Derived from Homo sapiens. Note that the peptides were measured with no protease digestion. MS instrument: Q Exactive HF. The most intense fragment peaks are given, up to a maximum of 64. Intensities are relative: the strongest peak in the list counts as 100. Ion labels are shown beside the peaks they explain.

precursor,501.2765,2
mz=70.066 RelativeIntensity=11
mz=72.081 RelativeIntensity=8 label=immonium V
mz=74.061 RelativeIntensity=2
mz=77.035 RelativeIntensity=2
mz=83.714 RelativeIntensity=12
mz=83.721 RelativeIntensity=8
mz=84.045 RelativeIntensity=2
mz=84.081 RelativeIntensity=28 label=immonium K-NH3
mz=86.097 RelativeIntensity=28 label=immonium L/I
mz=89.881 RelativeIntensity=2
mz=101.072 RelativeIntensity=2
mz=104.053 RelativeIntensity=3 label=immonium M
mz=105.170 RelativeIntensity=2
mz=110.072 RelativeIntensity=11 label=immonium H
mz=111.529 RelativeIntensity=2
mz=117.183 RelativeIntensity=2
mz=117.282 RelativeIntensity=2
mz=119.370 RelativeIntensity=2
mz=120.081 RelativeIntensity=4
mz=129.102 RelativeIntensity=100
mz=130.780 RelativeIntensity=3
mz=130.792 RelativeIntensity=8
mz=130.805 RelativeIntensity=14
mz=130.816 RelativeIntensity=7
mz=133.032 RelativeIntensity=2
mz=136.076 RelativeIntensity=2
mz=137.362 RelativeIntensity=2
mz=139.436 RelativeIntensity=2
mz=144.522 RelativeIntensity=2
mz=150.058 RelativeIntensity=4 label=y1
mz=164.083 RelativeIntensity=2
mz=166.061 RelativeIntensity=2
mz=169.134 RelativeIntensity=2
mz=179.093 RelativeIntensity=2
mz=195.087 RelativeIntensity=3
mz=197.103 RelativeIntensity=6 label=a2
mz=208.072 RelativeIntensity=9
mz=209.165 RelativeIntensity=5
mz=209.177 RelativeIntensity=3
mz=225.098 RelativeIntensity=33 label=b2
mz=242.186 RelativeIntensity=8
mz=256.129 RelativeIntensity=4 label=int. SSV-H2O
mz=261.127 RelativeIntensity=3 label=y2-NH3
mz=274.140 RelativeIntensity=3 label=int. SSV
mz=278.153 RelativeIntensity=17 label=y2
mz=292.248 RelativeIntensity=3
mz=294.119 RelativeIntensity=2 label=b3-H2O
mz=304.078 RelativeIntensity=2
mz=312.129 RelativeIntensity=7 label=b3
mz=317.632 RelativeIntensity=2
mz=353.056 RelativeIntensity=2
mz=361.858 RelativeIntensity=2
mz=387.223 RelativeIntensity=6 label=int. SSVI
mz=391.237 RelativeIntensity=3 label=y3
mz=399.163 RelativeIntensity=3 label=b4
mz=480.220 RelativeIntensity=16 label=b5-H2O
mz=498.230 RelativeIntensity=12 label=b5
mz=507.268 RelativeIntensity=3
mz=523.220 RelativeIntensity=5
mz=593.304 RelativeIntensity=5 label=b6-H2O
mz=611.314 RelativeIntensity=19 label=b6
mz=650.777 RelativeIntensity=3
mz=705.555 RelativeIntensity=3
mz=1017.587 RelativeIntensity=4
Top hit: SHSSVILKM
Probability: 99%
Other contenders: n/a
Mods: none; Calculated mass: 1000.5376 Da; Mass error: +0.9 ppm; Explained intensity: 46%; Protein match: Cyclin-T1 (CCNT1, O60563); Location: 431-439; Taxon: Homo sapiens; Measured neutral mass: 1000.538 Da; Order taken from the database: S1-H2